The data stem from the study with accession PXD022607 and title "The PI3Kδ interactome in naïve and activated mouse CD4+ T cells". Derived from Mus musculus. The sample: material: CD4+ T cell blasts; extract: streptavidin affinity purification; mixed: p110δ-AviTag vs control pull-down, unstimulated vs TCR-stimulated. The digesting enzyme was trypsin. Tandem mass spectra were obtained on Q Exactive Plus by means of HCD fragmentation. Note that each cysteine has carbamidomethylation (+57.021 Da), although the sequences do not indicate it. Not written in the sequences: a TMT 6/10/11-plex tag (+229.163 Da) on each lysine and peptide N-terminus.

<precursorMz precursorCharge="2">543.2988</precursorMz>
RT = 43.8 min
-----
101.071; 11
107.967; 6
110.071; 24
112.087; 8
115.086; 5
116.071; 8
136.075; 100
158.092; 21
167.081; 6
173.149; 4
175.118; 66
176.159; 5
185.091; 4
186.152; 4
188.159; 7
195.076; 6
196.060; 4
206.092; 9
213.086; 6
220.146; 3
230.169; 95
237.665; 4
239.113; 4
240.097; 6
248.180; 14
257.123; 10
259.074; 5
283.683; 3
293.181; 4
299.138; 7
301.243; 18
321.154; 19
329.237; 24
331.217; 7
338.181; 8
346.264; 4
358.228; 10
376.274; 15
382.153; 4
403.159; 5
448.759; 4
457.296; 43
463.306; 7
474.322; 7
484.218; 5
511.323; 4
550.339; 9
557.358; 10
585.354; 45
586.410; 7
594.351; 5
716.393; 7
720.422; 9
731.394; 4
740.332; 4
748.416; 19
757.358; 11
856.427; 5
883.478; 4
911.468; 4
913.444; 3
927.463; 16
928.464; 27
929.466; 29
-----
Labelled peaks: {"175.12": "y1 +R", "338.18": "y2 +Y", "457.30": "b3 +GGL", "585.35": "b4 +Q", "748.42": "b5 +Y", "158.09": "y1-NH3", "321.15": "y2-NH3", "484.22": "y3-NH3", "731.39": "b5-NH3", "557.36": "a4", "720.42": "a5", "101.07": "immonium Q", "112.09": "immonium R-NH3", "136.08": "immonium Y", "230.17": "cleaved tag"}
Peptide: GGLQYYR
Match confidence: 98%
Lower-ranked matches: none in contention
Modified residues: only the fixed ones
Formula: C47[13C]4H77N12[15N]O13
Calculated mass: 1084.5868 Da
Precursor error: -3.5 ppm
Backbone bonds with an ion: 4 of 6
Species: Mus musculus
Precursor neutral mass: 1084.583 Da
Order not shown by the fragments: G1-L3